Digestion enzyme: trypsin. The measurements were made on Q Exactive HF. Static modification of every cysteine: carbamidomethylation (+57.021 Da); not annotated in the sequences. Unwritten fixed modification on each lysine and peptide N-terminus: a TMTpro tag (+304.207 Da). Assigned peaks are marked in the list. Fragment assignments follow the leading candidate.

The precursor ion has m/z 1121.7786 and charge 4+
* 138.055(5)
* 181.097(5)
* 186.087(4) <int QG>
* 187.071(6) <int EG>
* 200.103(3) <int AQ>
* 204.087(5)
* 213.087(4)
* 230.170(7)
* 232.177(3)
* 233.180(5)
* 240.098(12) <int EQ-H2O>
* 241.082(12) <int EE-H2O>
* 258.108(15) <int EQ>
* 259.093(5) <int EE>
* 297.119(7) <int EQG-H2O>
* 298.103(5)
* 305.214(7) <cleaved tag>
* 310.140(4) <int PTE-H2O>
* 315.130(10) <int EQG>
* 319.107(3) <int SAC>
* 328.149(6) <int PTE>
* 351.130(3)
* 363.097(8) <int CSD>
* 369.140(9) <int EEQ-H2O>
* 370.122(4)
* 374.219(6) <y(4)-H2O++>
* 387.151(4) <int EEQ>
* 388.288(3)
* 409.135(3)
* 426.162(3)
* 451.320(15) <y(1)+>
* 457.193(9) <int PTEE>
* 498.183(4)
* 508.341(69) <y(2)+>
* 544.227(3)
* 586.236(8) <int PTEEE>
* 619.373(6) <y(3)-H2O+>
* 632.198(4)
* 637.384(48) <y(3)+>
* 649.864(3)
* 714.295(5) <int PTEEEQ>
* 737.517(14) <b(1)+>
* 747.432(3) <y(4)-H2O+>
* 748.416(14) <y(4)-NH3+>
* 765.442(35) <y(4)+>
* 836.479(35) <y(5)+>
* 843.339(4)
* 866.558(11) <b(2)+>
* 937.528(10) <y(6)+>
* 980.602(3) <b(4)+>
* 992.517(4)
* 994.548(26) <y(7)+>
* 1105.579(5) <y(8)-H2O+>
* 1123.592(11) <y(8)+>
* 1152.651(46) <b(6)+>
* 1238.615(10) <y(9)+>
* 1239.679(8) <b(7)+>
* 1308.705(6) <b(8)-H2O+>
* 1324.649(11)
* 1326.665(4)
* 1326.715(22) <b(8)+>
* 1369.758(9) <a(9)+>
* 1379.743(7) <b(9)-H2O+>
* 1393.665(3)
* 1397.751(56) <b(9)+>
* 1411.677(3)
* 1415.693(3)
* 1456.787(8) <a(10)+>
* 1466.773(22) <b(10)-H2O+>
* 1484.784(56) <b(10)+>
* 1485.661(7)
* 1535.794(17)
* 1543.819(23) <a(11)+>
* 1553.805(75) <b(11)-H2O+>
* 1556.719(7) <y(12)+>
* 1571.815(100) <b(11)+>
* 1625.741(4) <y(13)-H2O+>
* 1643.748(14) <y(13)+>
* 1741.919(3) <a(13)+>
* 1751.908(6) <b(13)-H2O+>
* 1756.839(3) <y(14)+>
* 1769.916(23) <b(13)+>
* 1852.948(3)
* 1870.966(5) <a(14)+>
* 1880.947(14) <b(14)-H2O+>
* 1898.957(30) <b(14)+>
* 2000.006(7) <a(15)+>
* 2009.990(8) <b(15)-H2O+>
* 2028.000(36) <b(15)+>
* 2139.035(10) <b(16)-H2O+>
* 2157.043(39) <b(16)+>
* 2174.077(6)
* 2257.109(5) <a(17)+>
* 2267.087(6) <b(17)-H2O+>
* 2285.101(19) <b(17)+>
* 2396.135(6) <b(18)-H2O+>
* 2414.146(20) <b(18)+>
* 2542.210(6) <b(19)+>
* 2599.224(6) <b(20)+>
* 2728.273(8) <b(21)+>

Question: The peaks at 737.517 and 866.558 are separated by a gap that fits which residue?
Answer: A gap of 129.041 fits glutamate (E), residue mass 129.043.

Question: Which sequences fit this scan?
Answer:
#1 KEGGGDSSASSPTEEEQEQGEISACSDEGTAQEGK - 0.99

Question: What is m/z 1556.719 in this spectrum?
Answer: m/z 1556.719 = y(12)+; the last 12 residues (ACSDEGTAQEGK), charge 1+.